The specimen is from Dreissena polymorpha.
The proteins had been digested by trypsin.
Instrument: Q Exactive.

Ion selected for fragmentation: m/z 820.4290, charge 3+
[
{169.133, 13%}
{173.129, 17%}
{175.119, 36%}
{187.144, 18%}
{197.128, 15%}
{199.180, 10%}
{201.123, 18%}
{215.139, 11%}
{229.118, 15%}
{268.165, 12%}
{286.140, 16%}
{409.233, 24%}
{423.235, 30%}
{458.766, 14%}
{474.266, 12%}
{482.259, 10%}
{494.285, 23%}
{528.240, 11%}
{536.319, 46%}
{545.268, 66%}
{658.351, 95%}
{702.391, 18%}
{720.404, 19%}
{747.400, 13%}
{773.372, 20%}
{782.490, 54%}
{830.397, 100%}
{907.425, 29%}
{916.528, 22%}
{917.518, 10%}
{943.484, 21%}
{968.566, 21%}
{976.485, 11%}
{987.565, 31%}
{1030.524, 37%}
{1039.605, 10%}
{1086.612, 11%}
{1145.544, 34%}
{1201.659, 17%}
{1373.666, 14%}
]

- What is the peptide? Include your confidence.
  1. LTHALPSPVAVDLDSIGDLPTGDR [near certain, 99%]

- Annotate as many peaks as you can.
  {"175.12": "y1", "545.27": "y5", "658.35": "y6", "773.37": "y7", "830.40": "y8", "943.48": "y9", "1030.52": "y10", "1145.54": "y11", "1373.67": "y13", "215.14": "b2", "423.24": "b4", "536.32": "b5", "720.40": "b7", "409.23": "b8(2+)", "916.53": "b9", "458.77": "b9(2+)", "987.57": "b10", "494.29": "b10(2+)", "1201.66": "b12", "528.24": "y5-NH3", "197.13": "b2-H2O", "702.39": "b7-H2O", "187.14": "a2", "173.13": "int SI-CO", "201.12": "int SI", "229.12": "int DL", "268.17": "int PVA", "286.14": "int AVD", "482.26": "int PVAVD"}

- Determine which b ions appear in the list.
  b2, b4, b5, b7, b8, b9, b10 and b12.